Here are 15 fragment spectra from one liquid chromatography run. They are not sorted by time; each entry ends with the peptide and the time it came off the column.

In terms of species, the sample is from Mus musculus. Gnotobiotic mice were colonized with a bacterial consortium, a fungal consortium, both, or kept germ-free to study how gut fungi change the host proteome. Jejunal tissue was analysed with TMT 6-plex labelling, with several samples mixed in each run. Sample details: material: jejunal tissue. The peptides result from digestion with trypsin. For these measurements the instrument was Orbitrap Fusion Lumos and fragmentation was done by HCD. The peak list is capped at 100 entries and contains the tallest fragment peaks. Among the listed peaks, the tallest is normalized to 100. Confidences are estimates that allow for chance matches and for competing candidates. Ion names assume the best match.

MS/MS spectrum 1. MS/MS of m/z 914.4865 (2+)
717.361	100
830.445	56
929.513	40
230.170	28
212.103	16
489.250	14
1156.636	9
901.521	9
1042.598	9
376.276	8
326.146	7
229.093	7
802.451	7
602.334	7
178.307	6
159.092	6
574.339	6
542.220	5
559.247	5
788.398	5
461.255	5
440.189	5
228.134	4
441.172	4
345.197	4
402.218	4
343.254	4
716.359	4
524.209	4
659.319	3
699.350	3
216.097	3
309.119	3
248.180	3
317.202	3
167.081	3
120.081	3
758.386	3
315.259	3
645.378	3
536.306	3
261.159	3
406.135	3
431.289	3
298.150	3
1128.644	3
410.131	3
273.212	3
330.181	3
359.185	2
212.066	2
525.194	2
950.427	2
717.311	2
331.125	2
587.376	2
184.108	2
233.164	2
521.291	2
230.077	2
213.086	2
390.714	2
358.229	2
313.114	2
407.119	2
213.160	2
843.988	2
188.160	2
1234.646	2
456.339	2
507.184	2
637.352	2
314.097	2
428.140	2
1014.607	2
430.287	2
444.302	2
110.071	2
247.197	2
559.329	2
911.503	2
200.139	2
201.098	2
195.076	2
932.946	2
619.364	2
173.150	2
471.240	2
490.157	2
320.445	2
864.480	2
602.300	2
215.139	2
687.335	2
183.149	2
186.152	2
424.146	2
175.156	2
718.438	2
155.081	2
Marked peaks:
y5 559.247
b1 +[TMT6plex]-D 345.197
b2 +G 402.218
b3 +S 489.250
b4 +I 602.334
b5 +D 717.361
b6 +L 830.445
b7 +V 929.513
b8 +I 1042.598
b9 +N 1156.636
y2-H2O 216.097
y3-NH3 331.125
y5-NH3 542.220
b3-H2O 471.240
b5-H2O 699.350
b7-H2O 911.503
a1 317.202
a3 461.255
a4 574.339
a6 802.451
a7 901.521
a8 1014.607
a9 1128.644
internal PN-CO 184.108
internal IN-CO 200.139
internal NN-CO 201.098
internal PN 212.103
internal LV 213.160
internal IN 228.134
internal NN 229.093
internal PNN 326.146
internal PNNN 440.189
whole tag 230.170
Proposed peptide: [TMT6plex]-DGSIDLVINLPNNNT
Assignment confidence: high, 99%
RT: 120.1 min

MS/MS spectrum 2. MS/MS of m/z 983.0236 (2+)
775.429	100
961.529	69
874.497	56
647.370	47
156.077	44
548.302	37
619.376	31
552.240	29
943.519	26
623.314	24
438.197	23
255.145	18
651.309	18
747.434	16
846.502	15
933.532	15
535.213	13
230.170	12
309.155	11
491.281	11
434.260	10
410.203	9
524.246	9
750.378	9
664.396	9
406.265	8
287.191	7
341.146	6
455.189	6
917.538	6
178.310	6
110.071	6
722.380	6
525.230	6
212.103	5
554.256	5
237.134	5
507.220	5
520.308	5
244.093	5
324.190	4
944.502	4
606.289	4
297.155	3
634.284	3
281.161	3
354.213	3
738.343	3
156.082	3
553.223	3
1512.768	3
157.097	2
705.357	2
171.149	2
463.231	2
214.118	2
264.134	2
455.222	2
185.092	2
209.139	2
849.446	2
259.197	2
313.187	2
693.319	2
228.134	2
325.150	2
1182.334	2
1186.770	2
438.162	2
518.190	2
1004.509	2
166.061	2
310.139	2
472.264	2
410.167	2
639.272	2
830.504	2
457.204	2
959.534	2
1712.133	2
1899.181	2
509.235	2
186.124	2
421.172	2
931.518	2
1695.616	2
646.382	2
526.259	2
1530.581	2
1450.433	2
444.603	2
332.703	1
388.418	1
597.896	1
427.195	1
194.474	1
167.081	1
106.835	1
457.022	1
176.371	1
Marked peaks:
y1 +H 156.077
y2 +V 255.145
y3 +V 354.213
y9 1004.509
b1 +[TMT6plex]-G 287.191
b2 +F 434.260
b3 +G 491.281
b4 +G 548.302
b5 +V 647.370
b6 +Q 775.429
b7 +V 874.497
b8 +S 961.529
b13 1512.768
y2-H2O 237.134
b8-H2O 943.519
b8-NH3 944.502
a1 259.197
a2 406.265
a4 520.308
a5 619.376
a6 747.434
a7 846.502
a8 933.532
internal GV 157.097
internal SP-H2O 167.081
internal SP 185.092
internal NV-CO 186.124
internal PN 212.103
internal NV 214.118
internal VQ 228.134
internal NE 244.093
internal PPN 309.155
internal NVV 313.187
internal PNE 341.146
internal PPNE 438.197
internal PNEN 455.189
internal NENV 457.204
internal PPNEN 552.240
internal PNENV 554.256
internal PPNENV 651.309
H immonium 110.071
whole tag 230.170
Proposed peptide: [TMT6plex]-GFGGVQVSPPNENVVVH
Assignment confidence: high, 99%
RT: 85.5 min

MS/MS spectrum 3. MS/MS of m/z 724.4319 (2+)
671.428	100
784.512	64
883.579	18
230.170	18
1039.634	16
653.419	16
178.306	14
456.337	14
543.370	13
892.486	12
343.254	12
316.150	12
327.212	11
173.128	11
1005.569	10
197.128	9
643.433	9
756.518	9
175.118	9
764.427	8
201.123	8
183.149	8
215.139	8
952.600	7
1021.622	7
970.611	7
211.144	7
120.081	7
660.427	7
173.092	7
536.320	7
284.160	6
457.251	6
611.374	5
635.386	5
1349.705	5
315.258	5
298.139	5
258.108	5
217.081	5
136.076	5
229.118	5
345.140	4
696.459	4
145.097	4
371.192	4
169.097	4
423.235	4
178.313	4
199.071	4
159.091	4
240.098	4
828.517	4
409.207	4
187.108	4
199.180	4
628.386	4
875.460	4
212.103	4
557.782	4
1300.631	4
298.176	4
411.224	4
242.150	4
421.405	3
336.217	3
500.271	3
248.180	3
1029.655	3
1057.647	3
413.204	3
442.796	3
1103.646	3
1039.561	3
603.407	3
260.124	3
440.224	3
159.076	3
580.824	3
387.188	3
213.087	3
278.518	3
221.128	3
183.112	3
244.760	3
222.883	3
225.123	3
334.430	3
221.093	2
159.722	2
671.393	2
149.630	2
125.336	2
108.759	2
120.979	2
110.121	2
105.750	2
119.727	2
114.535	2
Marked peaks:
b1 +[TMT6plex]-L 343.254
b2 +I 456.337
b3 +S 543.370
b4 +Q 671.428
b5 +I 784.512
b6 +V 883.579
b7 +S 970.611
b8 +S 1057.647
y2-H2O 159.076
y3-H2O 260.124
b4-H2O 653.419
b7-H2O 952.600
b8-H2O 1039.634
a1 315.258
a4 643.433
a5 756.518
a8 1029.655
internal TA-CO 145.097
internal VS-H2O 169.097
internal TA 173.092
internal IS-CO 173.128
internal IS-H2O 183.112
internal VS 187.108
internal IT-H2O 197.128
internal IS 201.123
internal IT 215.139
internal QI 242.150
whole tag 230.170
Proposed peptide: [TMT6plex]-LISQIVSSITAS
Assignment confidence: high, 99%
RT: 129.6 min

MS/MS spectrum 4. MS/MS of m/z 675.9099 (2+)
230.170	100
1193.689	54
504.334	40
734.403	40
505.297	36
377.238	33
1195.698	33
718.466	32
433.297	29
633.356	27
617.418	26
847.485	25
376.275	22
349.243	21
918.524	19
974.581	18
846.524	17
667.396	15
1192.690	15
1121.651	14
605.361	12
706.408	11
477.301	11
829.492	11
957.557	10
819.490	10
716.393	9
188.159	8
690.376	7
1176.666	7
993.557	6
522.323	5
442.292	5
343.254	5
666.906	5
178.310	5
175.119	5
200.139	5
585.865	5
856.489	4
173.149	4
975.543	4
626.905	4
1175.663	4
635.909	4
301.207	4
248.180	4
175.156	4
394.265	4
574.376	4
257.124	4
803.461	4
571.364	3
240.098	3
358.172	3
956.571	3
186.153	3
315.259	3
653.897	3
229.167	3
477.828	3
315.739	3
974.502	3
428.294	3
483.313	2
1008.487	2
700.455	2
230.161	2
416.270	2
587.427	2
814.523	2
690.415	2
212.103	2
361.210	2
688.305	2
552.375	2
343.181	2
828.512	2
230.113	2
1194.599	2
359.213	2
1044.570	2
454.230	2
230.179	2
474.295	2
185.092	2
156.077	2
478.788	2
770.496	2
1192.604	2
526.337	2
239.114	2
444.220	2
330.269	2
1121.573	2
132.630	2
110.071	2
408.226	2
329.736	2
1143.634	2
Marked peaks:
y1 +K[TMT6plex] 376.275
y2 +G 433.297
y3 +A 504.334
y4 +I 617.418
y5 +T 718.466
y6 +Q 846.524
y7 +Q 974.581
b1 +[TMT6plex]-F 377.238
b2 +Q 505.297
b3 +Q 633.356
b4 +T 734.403
b5 +I 847.485
b6 +A 918.524
b7 +G 975.543
y2-NH3 416.270
y5-H2O 700.455
y6-H2O 828.512
y7-H2O 956.571
y7-NH3 957.557
y7-H2O 2+ 478.788
b4-H2O 716.393
a1 349.243
a2 477.301
a3 605.361
a4 706.408
a5 819.490
prec-H2O 2+ 666.906
prec-NH3 2+ 667.396
internal QT-H2O 212.103
internal QT 230.113
internal QQ 257.124
internal QQT 358.172
whole tag 230.170
Proposed peptide: [TMT6plex]-FQQTIAGK[TMT6plex]
Assignment confidence: high, 99%
RT: 61.5 min

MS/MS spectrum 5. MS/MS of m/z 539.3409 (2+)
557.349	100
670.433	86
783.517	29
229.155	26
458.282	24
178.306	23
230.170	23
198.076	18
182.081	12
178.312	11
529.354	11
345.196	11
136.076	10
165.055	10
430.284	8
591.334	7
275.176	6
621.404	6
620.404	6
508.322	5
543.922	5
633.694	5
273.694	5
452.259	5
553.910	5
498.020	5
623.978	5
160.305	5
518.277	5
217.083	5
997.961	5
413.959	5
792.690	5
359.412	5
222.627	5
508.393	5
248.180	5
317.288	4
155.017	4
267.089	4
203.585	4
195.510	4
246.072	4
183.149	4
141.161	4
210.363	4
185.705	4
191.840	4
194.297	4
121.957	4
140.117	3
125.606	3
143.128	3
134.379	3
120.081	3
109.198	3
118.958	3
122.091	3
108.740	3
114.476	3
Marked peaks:
y1 +Y 182.081
y5 620.404
b1 +[TMT6plex]-D 345.196
b2 +L 458.282
b3 +V 557.349
b4 +I 670.433
b5 +L 783.517
a2 430.284
a3 529.354
Y immonium 136.076
whole tag 230.170
Proposed peptide: [TMT6plex]-DLVILLY
Assignment confidence: fairly high, 95%
RT: 130.6 min

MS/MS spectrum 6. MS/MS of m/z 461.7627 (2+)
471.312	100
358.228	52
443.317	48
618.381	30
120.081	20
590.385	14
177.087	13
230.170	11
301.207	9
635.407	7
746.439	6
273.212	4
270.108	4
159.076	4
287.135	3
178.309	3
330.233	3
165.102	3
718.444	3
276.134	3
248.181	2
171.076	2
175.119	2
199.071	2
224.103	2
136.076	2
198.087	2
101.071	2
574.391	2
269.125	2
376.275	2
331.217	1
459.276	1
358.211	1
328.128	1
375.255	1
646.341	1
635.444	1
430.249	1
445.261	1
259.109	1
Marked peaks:
y2 +SA 177.087
b1 +[TMT6plex]-A 301.207
b2 +G 358.228
b3 +I 471.312
b4 +F 618.381
b5 +Q 746.439
y2-H2O 159.076
y3-H2O 287.135
a1 273.212
a2 330.233
a3 443.317
a4 590.385
a5 718.444
internal FQ 276.134
Q immonium 101.071
F immonium 120.081
whole tag 230.170
Proposed peptide: [TMT6plex]-AGIFQSA
Assignment confidence: fairly high, 90%
RT: 78.0 min

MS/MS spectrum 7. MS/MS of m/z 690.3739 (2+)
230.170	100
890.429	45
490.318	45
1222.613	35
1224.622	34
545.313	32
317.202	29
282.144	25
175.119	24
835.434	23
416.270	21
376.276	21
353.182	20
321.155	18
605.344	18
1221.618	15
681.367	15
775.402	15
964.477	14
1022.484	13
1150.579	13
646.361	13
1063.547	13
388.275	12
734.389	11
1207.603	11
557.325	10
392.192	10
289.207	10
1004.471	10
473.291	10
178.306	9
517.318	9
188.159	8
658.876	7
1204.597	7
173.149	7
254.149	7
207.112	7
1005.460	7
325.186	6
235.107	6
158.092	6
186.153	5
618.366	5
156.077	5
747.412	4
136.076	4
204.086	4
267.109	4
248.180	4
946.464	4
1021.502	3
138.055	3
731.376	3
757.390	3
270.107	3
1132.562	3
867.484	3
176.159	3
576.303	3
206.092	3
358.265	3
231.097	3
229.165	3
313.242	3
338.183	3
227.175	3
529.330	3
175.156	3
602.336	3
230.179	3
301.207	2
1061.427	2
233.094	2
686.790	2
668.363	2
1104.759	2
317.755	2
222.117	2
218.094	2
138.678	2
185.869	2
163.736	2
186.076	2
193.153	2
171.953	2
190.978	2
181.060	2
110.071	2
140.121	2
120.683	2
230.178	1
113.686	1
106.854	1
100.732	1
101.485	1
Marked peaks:
y1 +K[TMT6plex] 376.276
y2 +N 490.318
y3 +D 605.344
y4 +E 734.389
y5 +T 835.434
y6 +E 964.477
y7 +V 1063.547
b1 +[TMT6plex]-S 317.202
b2 +V 416.270
b3 +E 545.313
b4 +T 646.361
b5 +E 775.402
b6 +D 890.429
b7 +N 1004.471
y1-H2O 358.265
y2-NH3 473.291
y6-H2O 946.464
b5-H2O 757.390
a1 289.207
a2 388.275
a3 517.318
a4 618.366
a5 747.412
prec-H2O 2+ 681.367
internal ET 231.097
whole tag 230.170
Proposed peptide: [TMT6plex]-SVETEDNK[TMT6plex]
Assignment confidence: high, 99%
RT: 27.8 min

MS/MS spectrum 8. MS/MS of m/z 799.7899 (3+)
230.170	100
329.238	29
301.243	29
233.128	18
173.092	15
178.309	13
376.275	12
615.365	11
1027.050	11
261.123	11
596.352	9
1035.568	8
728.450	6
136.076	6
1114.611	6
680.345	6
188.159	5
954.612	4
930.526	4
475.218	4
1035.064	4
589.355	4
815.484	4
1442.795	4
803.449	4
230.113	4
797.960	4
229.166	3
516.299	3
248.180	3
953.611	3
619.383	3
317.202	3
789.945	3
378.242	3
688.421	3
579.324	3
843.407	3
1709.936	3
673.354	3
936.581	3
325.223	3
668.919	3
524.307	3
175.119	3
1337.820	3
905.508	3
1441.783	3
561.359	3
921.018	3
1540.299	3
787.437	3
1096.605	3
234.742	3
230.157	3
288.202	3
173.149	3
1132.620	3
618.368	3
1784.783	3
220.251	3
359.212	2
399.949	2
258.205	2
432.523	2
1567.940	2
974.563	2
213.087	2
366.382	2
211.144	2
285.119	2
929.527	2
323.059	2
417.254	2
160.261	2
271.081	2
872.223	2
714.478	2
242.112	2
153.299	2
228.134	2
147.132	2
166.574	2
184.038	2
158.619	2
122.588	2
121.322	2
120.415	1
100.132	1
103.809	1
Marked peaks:
y2 +PN 230.113
y5 +PLR 596.352
y6 +K[TMT6plex] 953.611
y10 2+ 668.919
y12 2+ +EE 797.960
y13 +D 1709.936
y16 2+ +PYV 1035.064
b1 +[TMT6plex]-V 329.238
b3 +PY 589.355
b4 +V 688.421
b5 +D 803.449
y2-NH3 213.087
y5-NH3 579.324
y6-NH3 936.581
a1 301.243
a3 561.359
internal PYVD 475.218
Y immonium 136.076
whole tag 230.170
y16 2+ iso1 1035.568
Proposed peptide: [TMT6plex]-VPYVDEEGNLVK[TMT6plex]PLRPN
Assignment confidence: high, 99%
RT: 89.7 min

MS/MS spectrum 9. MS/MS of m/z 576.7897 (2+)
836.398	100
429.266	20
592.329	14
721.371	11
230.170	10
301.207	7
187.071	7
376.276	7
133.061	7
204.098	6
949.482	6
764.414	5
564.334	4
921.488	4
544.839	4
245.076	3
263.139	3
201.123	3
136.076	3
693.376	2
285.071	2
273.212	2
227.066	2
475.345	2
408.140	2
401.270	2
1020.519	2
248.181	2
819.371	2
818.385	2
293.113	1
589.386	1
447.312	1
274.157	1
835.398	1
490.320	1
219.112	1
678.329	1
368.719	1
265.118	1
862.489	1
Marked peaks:
y1 +N 133.061
y2 +A 204.098
b1 +[TMT6plex]-A 301.207
b2 +Q 429.266
b3 +Y 592.329
b4 +E 721.371
b5 +D 836.398
b6 +I 949.482
b7 +A 1020.519
y2-NH3 187.071
b5-H2O 818.385
b5-NH3 819.371
a1 273.212
a2 401.270
a3 564.334
a4 693.376
a6 921.488
internal ED-H2O 227.066
internal ED 245.076
internal YE-CO 265.118
internal YE 293.113
internal YED 408.140
Y immonium 136.076
whole tag 230.170
Proposed peptide: [TMT6plex]-AQYEDIAN
Assignment confidence: high, 99%
RT: 54.1 min

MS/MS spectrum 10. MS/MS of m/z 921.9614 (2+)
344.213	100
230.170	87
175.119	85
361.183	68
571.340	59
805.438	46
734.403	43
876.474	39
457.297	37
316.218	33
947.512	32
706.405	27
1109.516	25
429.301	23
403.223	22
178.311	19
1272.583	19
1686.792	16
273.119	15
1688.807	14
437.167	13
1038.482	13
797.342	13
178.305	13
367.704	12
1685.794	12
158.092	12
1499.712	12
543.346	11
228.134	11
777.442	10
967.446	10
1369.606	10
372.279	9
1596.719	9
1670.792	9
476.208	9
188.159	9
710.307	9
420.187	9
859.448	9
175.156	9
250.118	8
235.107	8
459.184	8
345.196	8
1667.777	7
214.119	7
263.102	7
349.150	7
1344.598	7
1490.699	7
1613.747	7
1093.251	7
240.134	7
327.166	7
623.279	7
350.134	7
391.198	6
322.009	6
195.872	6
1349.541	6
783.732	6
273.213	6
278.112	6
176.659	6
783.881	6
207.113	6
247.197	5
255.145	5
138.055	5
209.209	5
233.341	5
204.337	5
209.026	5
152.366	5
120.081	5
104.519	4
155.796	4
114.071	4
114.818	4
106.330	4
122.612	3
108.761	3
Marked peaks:
y1 +R 175.119
y3 +AD 361.183
y4 +D 476.208
y5 +F 623.279
y6 +S 710.307
y7 +S 797.342
y9 +AV 967.446
y10 +A 1038.482
y11 +A 1109.516
y12 +Y 1272.583
y14 +LN 1499.712
b1 +[TMT6plex]-N 344.213
b2 +L 457.297
b3 +N 571.340
b4 +Y 734.403
b5 +A 805.438
b6 +A 876.474
b7 +A 947.512
y1-NH3 158.092
y2-NH3 273.119
y4-NH3 459.184
y13-NH3 1369.606
b6-NH3 859.448
a1 316.218
a2 429.301
a3 543.346
a4 706.405
a5 777.442
internal YA-CO 207.113
internal AAA 214.119
internal LN 228.134
internal YA 235.107
internal NY-CO 250.118
internal FD 263.102
internal NY 278.112
internal NYA 349.150
internal SFD 350.134
internal LNY 391.198
internal NYAA 420.187
internal SSFD 437.167
F immonium 120.081
whole tag 230.170
Proposed peptide: [TMT6plex]-NLNYAAAVSSFDADR
Assignment confidence: high, 99%
RT: 90.0 min

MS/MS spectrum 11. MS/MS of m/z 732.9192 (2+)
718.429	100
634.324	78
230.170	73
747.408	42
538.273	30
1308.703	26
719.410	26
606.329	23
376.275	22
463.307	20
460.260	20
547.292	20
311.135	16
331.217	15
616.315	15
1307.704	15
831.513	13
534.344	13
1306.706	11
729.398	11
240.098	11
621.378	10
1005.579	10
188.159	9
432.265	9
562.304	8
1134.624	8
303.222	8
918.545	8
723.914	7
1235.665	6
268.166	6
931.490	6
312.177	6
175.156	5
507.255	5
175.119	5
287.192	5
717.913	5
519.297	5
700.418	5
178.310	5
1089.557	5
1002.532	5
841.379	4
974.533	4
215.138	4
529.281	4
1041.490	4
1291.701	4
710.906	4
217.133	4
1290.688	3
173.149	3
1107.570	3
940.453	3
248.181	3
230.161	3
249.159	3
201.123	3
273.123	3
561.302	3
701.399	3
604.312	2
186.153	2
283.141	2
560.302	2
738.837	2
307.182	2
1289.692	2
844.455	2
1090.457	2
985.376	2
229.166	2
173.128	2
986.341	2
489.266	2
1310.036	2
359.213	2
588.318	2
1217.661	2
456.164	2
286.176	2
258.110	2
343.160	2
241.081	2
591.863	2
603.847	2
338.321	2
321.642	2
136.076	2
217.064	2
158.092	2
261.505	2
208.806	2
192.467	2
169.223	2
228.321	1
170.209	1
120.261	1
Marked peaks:
y1 +K[TMT6plex] 376.275
y2 +S 463.307
y3 +A 534.344
y4 +S 621.378
y5 +P 718.429
y6 +L 831.513
y7 +S 918.545
y8 +S 1005.579
y9 +E 1134.624
b1 +[TMT6plex]-T 331.217
b2 +E 460.260
b3 +S 547.292
b4 +S 634.324
b5 +L 747.408
b6 +P 844.455
b7 +S 931.490
b8 +A 1002.532
b9 +S 1089.557
y5-H2O 700.418
y5-NH3 701.399
b3-H2O 529.281
b4-H2O 616.315
b5-H2O 729.398
a1 303.222
a2 432.265
a3 519.297
a4 606.329
a5 719.410
a8 974.533
prec-H2O 2+ 723.914
internal SL-CO 173.128
internal SL 201.123
internal PSAS 343.160
whole tag 230.170
Proposed peptide: [TMT6plex]-TESSLPSASK[TMT6plex]
Assignment confidence: high, 99%
RT: 44.6 min

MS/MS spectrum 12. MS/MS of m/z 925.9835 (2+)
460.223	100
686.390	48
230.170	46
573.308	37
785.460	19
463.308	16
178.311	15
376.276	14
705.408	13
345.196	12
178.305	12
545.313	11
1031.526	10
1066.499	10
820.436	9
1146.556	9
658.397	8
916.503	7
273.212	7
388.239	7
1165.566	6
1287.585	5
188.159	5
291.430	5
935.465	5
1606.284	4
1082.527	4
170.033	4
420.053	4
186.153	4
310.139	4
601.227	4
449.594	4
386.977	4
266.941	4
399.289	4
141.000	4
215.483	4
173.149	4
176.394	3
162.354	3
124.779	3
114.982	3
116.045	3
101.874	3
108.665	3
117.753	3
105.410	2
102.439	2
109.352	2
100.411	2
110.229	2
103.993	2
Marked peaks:
y1 +K[TMT6plex] 376.276
y2 +S 463.308
y4 +QN 705.408
y5 +D 820.436
y6 +D 935.465
y7 +M 1066.499
y8 +V 1165.566
b1 +[TMT6plex]-D 345.196
b2 +D 460.223
b3 +I 573.308
b4 +L 686.390
b5 +V 785.460
b6 +M 916.503
b7 +D 1031.526
b8 +D 1146.556
a3 545.313
a4 658.397
whole tag 230.170
Proposed peptide: [TMT6plex]-DDILVMDDQNSK[TMT6plex]
Assignment confidence: high, 99%
RT: 82.7 min

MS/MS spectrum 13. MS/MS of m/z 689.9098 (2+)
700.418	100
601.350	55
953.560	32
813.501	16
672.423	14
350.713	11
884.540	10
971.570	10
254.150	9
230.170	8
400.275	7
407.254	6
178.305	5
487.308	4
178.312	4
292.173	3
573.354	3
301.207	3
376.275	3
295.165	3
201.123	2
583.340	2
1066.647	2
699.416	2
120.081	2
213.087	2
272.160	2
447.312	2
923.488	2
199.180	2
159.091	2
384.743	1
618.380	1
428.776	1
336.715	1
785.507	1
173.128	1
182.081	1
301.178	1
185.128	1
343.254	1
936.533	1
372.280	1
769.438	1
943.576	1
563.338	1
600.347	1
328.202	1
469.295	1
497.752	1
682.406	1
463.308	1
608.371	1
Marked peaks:
y1 +Y 182.081
y2 +I 295.165
b1 +[TMT6plex]-A 301.207
b2 +V 400.275
b3 +S 487.308
b4 +N 601.350
b5 +V 700.418
b6 +I 813.501
b7 +A 884.540
b8 +S 971.570
b3-H2O 469.295
b4-H2O 583.340
b5-H2O 682.406
b8-H2O 953.560
b9-H2O 1066.647
a2 372.280
a4 573.354
a5 672.423
a6 785.507
a8 943.576
internal SL-CO 173.128
internal IA 185.128
internal SL 201.123
internal IAS-H2O 254.150
internal IAS 272.160
whole tag 230.170
Proposed peptide: [TMT6plex]-AVSNVIASLIY
Assignment confidence: high, 99%
RT: 128.6 min

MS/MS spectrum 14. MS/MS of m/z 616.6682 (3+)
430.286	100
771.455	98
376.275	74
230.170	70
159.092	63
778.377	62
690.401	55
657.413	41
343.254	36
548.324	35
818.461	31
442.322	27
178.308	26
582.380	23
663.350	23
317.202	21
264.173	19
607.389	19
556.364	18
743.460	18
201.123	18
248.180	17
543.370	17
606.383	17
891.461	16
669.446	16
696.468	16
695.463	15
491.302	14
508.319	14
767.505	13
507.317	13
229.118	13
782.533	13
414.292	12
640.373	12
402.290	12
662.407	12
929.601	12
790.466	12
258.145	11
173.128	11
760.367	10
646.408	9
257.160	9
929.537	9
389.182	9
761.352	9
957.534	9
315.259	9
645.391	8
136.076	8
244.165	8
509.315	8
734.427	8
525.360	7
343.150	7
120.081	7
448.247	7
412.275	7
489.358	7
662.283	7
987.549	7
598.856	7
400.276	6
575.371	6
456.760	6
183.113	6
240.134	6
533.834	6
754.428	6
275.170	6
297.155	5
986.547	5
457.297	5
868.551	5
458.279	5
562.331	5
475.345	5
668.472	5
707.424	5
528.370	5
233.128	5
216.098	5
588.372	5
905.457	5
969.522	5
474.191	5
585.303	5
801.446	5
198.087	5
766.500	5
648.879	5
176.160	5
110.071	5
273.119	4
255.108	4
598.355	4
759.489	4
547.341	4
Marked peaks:
y1 +K[TMT6plex] 376.275
y2 +D 491.302
y3 +G 548.324
y4 +D 663.350
y5 +D 778.377
y6 +L 891.461
b1 +[TMT6plex]-I 343.254
b2 +V 442.322
b3 +T 543.370
b4 +N 657.413
b5 +N 771.455
b6 +W 957.534
y5-H2O 760.367
y5-NH3 761.352
b3-H2O 525.360
b5-NH3 754.428
a1 315.259
a5 743.460
a6 929.537
W immonium 159.092
whole tag 230.170
Proposed peptide: [TMT6plex]-IVTNNWLDDGDK[TMT6plex]
Assignment confidence: high, 99%
RT: 95.1 min

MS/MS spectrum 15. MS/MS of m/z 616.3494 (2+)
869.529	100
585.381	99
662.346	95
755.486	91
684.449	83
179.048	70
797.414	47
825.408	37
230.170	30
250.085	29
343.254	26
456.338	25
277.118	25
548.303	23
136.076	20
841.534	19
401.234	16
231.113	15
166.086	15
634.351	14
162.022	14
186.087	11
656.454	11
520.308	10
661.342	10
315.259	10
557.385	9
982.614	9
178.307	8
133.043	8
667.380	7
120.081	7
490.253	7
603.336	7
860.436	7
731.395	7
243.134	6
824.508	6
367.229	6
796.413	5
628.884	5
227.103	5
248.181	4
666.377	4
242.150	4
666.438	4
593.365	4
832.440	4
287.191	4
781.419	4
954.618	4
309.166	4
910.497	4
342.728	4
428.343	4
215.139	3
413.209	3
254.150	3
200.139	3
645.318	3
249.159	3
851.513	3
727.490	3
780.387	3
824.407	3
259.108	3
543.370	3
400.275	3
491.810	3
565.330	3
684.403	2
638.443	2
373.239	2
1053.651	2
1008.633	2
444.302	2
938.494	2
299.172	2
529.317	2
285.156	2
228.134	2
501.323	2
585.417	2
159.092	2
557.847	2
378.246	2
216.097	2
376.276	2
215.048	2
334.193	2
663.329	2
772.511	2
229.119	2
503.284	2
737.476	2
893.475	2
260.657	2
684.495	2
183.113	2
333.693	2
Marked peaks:
y1 +C[Carbamidomethyl] 179.048
y2 +A 250.085
b1 +[TMT6plex]-L 343.254
b2 +I 456.338
b3 +E 585.381
b4 +V 684.449
b5 +A 755.486
b6 +N 869.529
b7 +L 982.614
b8 +A 1053.651
b4-H2O 666.438
b5-H2O 737.476
b6-H2O 851.513
a1 315.259
a2 428.343
a3 557.385
a4 656.454
a5 727.490
a6 841.534
a7 954.618
internal AN 186.087
internal NL-CO 200.139
internal IE-CO 215.139
internal NL 228.134
internal EV 229.119
internal IE 243.134
internal VAN 285.156
internal ANL 299.172
C(cam) immonium 133.043
whole tag 230.170
Proposed peptide: [TMT6plex]-LIEVANLAC[Carbamidomethyl]
Assignment confidence: high, 99%
RT: 115.3 min